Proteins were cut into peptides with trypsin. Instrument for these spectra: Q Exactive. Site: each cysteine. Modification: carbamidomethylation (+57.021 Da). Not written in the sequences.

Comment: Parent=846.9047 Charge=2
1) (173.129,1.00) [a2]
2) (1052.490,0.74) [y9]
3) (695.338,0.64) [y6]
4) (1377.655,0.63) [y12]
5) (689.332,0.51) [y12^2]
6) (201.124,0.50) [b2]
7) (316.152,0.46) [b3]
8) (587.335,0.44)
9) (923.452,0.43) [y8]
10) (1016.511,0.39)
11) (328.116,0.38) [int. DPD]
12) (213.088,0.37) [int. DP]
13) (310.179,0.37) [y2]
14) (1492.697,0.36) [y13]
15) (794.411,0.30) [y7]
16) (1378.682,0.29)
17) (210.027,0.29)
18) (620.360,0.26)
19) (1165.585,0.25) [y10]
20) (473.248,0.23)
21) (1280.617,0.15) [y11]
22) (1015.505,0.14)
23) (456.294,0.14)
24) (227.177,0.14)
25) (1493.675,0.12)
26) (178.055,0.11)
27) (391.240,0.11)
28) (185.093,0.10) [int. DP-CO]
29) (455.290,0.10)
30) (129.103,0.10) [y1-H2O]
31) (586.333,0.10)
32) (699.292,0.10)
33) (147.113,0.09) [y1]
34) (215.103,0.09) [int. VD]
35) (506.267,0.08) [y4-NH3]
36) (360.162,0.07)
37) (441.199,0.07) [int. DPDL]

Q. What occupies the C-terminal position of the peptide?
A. K (lysine).

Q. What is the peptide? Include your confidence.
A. TVDPDLEEVGDNVYK
Probability correct: 99%

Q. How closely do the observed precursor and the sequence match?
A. With a calculated m/z of 846.9018, the error comes to +3.4 ppm.

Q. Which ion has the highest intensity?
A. The peak at m/z 173.129 is a2: the first 2 residues (TV), charge 1+, minus CO.

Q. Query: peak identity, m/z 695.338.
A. Peak at m/z 695.338, assigned y6: the last 6 residues (GDNVYK), charge 1+.